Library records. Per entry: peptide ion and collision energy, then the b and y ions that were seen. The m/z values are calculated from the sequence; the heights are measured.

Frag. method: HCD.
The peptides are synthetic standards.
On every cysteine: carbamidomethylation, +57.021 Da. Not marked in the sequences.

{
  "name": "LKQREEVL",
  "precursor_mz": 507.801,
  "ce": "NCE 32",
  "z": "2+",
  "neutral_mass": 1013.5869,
  "productMz": [132.1019, 231.1703, 242.1863, 392.7192, 442.2534, 451.2587, 526.3460, 645.3566, 655.3886, 773.4152, 784.4312, 883.4996, 901.5101],
  "abundance": [0.19, 0.11, 0.12, 0.34, 0.64, 0.52, 0.03, 0.14, 0.05, 1.00, 0.46, 0.26, 0.18],
  "ann": ["y1", "y2", "b2", "b6²⁺", "b7²⁺", "y7²⁺", "b4", "y5", "b5", "y6", "b6", "b7", "y7"]
}

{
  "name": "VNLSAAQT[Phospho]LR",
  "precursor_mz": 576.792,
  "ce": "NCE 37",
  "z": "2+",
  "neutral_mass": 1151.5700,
  "productMz": [175.1190, 214.1186, 288.2030, 327.2027, 668.3127, 739.3499, 826.3818, 939.4659],
  "abundance": [0.25, 1.00, 0.34, 0.05, 0.11, 0.16, 0.31, 0.10],
  "ann": ["y1", "b2", "y2", "b3", "y5", "y6", "y7", "y8"]
}

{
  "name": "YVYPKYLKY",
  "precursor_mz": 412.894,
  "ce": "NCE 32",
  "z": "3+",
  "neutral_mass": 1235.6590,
  "productMz": [182.0812, 263.1390, 310.1761, 357.7129, 406.2393, 423.2602, 426.2024, 487.7709, 586.3235, 651.3501, 714.4185, 811.4713, 974.5346],
  "abundance": [0.48, 0.35, 0.52, 0.06, 1.00, 0.29, 0.03, 0.20, 0.41, 0.03, 0.36, 0.86, 0.04],
  "ann": ["y1", "b2", "y2", "y5²⁺", "y6²⁺", "y3", "b3", "y7²⁺", "y4", "b5", "y5", "y6", "y7"]
}